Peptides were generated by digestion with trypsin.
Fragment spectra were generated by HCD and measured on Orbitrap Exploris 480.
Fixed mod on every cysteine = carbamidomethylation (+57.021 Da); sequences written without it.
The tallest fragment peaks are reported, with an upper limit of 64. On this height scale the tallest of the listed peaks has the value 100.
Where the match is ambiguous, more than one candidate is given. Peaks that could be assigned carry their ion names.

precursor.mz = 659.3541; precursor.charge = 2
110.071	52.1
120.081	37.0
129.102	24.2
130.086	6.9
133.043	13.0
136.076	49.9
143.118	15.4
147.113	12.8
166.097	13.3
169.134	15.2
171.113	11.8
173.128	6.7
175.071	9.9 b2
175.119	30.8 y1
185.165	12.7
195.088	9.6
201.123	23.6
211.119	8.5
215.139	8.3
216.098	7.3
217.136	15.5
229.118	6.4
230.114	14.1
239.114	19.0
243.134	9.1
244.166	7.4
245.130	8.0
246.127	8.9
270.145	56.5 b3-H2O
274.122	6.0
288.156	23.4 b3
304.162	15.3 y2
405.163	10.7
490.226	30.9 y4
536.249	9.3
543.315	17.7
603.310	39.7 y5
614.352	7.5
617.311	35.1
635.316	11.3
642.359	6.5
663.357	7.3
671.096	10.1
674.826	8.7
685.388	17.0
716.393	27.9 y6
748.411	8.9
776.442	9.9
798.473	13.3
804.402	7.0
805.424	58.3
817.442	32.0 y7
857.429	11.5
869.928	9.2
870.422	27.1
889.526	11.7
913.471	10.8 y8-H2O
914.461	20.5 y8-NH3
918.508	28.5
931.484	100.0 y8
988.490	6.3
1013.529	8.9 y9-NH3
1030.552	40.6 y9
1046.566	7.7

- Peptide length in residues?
  Peptide length = 12 residues.

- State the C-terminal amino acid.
  Arginine, R.

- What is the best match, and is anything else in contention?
  1. SSLVNTLLGEER, probability 99%
Looks chimeric with: LMCLIAAPEGIK [z=2] - 147.113 -> y1, 245.130 -> b2, 405.163 -> b3, 543.315 -> y5, 614.352 -> y6, 685.388 -> y7, 798.473 -> y8